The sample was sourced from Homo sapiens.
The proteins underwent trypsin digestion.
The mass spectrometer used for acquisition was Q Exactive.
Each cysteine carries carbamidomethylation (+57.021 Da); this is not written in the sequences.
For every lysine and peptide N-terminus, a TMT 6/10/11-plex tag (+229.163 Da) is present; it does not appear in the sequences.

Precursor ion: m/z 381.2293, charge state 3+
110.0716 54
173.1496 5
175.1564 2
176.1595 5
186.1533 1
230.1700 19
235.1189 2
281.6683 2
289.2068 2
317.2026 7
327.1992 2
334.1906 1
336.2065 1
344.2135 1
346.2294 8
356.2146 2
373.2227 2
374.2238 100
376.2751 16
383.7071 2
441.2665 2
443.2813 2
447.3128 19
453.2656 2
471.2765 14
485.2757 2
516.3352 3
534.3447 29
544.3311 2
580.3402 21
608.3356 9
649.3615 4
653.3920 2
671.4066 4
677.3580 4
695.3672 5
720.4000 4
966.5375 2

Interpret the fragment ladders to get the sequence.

The 3+ precursor at m/z 381.2293 corresponds to a neutral mass of 1140.666 Da.

Here is the y series, read from the C-terminus and starting from water plus a proton (19.018):
y1 376.2751: +357.2573 = K(+229.16)
y2 447.3128: +71.0377 = A
y3 534.3447: +87.0319 = S
y4 671.4066: +137.0619 = H
From the last y ion up to MH+: 470.27 = a gap, not read here

b ladder, starting at 1.007 for a proton, read from the N-terminus:
b1 317.2026: +316.1953 = S with the terminal +229.16
b2 374.2238: +57.0212 = G
b3 471.2765: +97.0527 = P
b4 608.3356: +137.0591 = H
b5 695.3672: +87.0316 = S
MH+ - H2O - last b ion: 428.30 = a gap that may be A + K(+229.16) (this step gives no order)

Peptide match SGPHSAK; calc. mass 1140.666 Da.

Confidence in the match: almost certain, 99%
Assignments: b2 at 374.2238; H immonium at 110.0716; y3 at 534.3447; a4 at 580.3402; intact tag at 230.1700; y2 at 447.3128; y1 at 376.2751; b3 at 471.2765; b4 at 608.3356; a2 at 346.2294; b1 at 317.2026; b5 at 695.3672; b5-H2O at 677.3580; y4 at 671.4066; y3-H2O at 516.3352; b2-H2O at 356.2146; y4-H2O(2+) at 327.1992; a1 at 289.2068; a3 at 443.2813; y4-H2O at 653.3920; int. PH at 235.1189; b3-H2O at 453.2656; b6(2+) at 383.7071; y4(2+) at 336.2065